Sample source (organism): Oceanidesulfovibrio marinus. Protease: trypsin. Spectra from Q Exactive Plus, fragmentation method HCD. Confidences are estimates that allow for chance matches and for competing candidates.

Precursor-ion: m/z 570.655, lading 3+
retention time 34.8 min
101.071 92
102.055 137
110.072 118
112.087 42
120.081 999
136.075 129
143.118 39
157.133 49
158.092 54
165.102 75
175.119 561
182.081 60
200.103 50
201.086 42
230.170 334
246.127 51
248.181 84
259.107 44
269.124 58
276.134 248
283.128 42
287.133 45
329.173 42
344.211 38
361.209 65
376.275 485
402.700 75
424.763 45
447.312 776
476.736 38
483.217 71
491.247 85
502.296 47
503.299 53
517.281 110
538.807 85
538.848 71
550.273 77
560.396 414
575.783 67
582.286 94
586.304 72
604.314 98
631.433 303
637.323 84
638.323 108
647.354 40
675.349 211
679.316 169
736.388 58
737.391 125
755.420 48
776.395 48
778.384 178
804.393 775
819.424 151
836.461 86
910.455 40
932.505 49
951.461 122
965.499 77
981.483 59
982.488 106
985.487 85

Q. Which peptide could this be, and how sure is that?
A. (+229.16)-SAESAEFQALAK(+229.16)
Estimated confidence: very high

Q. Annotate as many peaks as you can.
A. imm Q = 101.07; imm E = 102.06; imm F = 120.08; QA internal = 200.10; AE internal = 201.09; tag ion = 230.17; FQ internal = 276.13; y1 = 376.28; y2 = 447.31; b3 = 517.28; y3 = 560.40; b4-H2O = 586.30; b4 = 604.31; y4 = 631.43; a5 = 647.35; b5 = 675.35; a6 = 776.40; b6 = 804.39; b7 = 951.46

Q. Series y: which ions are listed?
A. y1, y2, y3 and y4.